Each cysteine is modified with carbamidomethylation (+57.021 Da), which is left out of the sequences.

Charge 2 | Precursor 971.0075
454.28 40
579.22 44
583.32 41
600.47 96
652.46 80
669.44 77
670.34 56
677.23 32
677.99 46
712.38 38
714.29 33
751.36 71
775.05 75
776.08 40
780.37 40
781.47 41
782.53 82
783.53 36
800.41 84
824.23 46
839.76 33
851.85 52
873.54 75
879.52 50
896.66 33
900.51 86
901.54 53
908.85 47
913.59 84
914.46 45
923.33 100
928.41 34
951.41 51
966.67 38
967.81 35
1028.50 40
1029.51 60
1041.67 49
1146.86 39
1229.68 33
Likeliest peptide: EVEEISLLQPQVEESVL
P(correct): 0.35
Alternatives: none of these (prob. 0.65)
Ions assigned: 600.47 is b5 | 669.44 is b6-H2O | 800.41 is b7 | 900.51 is y8 | 901.54 is y8 iso1 | 913.59 is b8 | 914.46 is b8 iso1 | 1028.50 is y9 | 1041.67 is b9

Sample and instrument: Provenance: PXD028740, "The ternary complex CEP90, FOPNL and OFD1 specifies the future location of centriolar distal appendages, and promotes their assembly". The origin of the sample is Homo sapiens. Conditions of this sample: strain: HEK293 Flp-In T-REx; material: centrosome-nucleus complexes; extract: streptavidin pull-down (BioID). The digest was prepared with trypsin. The fragmentation method was CID, and the measurements were made on Orbitrap Fusion. Fragments were measured at unit resolution, so match them within 0.5 m/z.